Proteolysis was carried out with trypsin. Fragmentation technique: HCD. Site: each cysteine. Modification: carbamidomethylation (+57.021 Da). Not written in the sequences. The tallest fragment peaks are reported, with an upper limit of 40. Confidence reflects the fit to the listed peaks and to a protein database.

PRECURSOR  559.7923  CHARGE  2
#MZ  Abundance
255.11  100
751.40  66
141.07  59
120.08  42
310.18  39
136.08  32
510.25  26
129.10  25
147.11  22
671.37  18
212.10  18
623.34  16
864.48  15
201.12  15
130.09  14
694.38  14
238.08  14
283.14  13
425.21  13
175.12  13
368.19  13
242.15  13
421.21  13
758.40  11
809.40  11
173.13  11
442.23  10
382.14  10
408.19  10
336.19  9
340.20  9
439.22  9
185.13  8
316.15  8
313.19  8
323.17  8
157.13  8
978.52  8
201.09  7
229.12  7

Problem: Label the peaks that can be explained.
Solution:
| m/z | ion |
|---|---|
| 129.10 | y1-H2O |
| 130.09 | y1-NH3 |
| 136.08 | imm Y |
| 141.07 | b1 |
| 147.11 | y1 |
| 157.13 | internal-AI-CO |
| 185.13 | internal-AI |
| 201.09 | internal-AE |
| 238.08 | b2-NH3 |
| 242.15 | internal-LGA |
| 255.11 | b2 |
| 310.18 | y2 |
| 313.19 | internal-GAIA |
| 340.20 | a3 |
| 368.19 | b3 |
| 408.19 | b4-NH3 |
| 421.21 | y3-H2O |
| 425.21 | b4 |
| 439.22 | y3 |
| 510.25 | y4 |
| 623.34 | y5 |
| 694.38 | y6 |
| 751.40 | y7 |
| 864.48 | y8 |
| 978.52 | y9 |

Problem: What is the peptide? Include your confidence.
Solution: [Carbamyl]-PNLGAIAEYK
Match confidence: 0.99

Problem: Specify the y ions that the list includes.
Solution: y1, y2, y3, y4, y5, y6, y7, y8 and y9.

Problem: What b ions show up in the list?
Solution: b1, b2, b3 and b4.

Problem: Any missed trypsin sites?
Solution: No.